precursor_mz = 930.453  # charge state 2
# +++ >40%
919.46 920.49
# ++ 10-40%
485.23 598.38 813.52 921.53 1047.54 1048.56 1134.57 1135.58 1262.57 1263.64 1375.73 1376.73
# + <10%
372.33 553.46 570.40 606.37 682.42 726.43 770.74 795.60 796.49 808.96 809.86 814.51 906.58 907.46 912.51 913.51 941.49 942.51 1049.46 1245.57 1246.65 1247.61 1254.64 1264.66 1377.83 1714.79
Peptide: DQQIIQSQPSETTGAEK
How sure: 99%
Chemical formula: C76H126N22O32
Backbone bonds with an ion: 8 of 16
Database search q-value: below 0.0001
Observed mass: 1858.891 Da
Explained peaks: b(3) = 372.33 | b(4) = 485.23 | a(5) = 570.40 | b(5) = 598.38 | y(6) = 606.37 | b(6) = 726.43 | b(7)-H2O = 795.60 | b(7)-NH3 = 796.49 | y(15)++ = 808.96 | b(7) = 813.52 | b(7) iso1 = 814.51 | a(8) = 913.51 | y(9) = 919.46 | y(9) iso1 = 920.49 | b(8) = 941.49 | y(10) = 1047.54 | y(11) = 1134.57 | y(11) iso1 = 1135.58 | y(12)-NH3 = 1245.57 | b(11) = 1254.64 | y(12) = 1262.57 | y(13) = 1375.73

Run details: The study's record names Bathymodiolus thermophilus and Bathymodiolus azoricus. Recorded for this sample: material: gill tissue. Enzyme: trypsin. MS2 resolution: low (0.5 m/z tolerance).